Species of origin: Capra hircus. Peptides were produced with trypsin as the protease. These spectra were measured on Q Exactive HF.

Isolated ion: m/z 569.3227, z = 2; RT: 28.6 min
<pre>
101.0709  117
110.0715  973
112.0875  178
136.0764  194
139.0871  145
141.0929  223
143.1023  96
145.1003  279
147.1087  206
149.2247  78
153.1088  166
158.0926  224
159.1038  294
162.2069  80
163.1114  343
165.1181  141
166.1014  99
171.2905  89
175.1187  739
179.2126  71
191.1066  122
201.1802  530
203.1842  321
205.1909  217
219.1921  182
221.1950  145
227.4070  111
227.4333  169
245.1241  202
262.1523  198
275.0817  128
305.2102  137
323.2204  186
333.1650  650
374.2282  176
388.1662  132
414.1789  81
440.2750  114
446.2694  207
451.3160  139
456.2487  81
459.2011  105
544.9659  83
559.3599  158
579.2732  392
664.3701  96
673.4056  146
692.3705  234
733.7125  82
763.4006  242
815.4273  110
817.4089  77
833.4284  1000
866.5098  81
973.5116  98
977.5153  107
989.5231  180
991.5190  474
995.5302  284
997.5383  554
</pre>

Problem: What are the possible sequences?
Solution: (+304.21)-C(+57.02)NLALSR
P(correct): 0.99

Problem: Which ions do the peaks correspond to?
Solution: imm R-NH3 = 112.0875, y1-NH3 = 158.0926, y1 = 175.1187, y2-NH3 = 245.1241, y2 = 262.1523, intact tag = 305.2102, y4 = 446.2694, y5 = 559.3599, a3 = 664.3701, y6 = 673.4056, b3 = 692.3705, b4 = 763.4006

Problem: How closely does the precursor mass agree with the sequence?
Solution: Error in ppm: +2.6 (calculated m/z 569.3212).

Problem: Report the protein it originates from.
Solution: Growth arrest specific 1 (GAS1, A0A452DUH3), residues 183 to 189.

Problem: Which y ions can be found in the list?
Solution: y1, y2, y4, y5 and y6.